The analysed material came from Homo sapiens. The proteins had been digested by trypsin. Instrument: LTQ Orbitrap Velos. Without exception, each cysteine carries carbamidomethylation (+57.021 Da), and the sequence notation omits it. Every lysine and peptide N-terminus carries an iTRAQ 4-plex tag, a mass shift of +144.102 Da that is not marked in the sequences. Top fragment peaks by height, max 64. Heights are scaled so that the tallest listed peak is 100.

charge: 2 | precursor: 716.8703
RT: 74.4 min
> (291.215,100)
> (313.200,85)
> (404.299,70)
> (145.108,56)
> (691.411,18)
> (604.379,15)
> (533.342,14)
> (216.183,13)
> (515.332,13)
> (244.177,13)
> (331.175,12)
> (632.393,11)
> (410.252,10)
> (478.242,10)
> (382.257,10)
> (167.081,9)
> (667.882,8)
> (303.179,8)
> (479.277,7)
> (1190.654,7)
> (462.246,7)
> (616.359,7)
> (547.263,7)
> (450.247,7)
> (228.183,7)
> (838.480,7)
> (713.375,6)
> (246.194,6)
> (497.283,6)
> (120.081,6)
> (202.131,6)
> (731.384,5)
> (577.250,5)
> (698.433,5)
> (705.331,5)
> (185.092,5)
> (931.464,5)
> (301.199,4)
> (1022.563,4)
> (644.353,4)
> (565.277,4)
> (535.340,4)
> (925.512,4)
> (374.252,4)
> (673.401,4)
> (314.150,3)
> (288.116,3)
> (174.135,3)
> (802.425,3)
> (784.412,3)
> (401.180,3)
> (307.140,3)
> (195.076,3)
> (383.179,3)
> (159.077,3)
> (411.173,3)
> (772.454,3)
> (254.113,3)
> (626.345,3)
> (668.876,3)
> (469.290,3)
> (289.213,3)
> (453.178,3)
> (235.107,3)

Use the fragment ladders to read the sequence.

The uncharged mass of the precursor at m/z 716.8703 (2+) is 1431.726 Da.

From a start of water plus a proton (19.018), the y ions read from the C-terminal end:
y1 291.215: +272.197 = K(+144.10)
y2 404.299: +113.084 = L/I
y3 533.342: +129.043 = E
y4 604.379: +71.037 = A
y5 691.411: +87.032 = S
y6 838.480: +147.069 = F
y7 925.512: +87.032 = S
y8 1022.563: +97.051 = P
End of the y ladder to MH+: 410.17 = an unread stretch

b ladder as read from the N-terminus, with a proton (1.007) as the base:
b1 244.177: +243.170 = V with the terminal +144.10
b2 411.173: +166.996 = S(+79.97)

Peptide match VS[Phospho]PSFSAELK; calc. mass 1431.725 Da. These steps cannot tell L from I.

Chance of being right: 0.99
Fragment assignments: y1+ = 291.22 | y2+ = 404.30 | y3+ = 533.34 | y4+ = 604.38 | y5+ = 691.41 | y6+ = 838.48 | y7+ = 925.51 | y8+ = 1022.56 | b1+ = 244.18 | b2+ = 411.17 | y3-H2O+ = 515.33 | y5-H2O+ = 673.40 | b2-H3PO4+ = 313.20 | b3-H3PO4+ = 410.25 | b4-H3PO4+ = 497.28 | b4-H2O+ = 577.25 | b5-H3PO4+ = 644.35 | b6-H3PO4+ = 731.38 | b7-H3PO4+ = 802.43 | b8-H3PO4+ = 931.46 | a1+ = 216.18 | a2+ = 383.18 | precursor-H3PO4++ = 667.88 | int(SA) = 159.08 | int(PS-H2O) = 167.08 | int(PS) = 185.09 | int(SF) = 235.11 | immonium F = 120.08 | intact tag = 145.11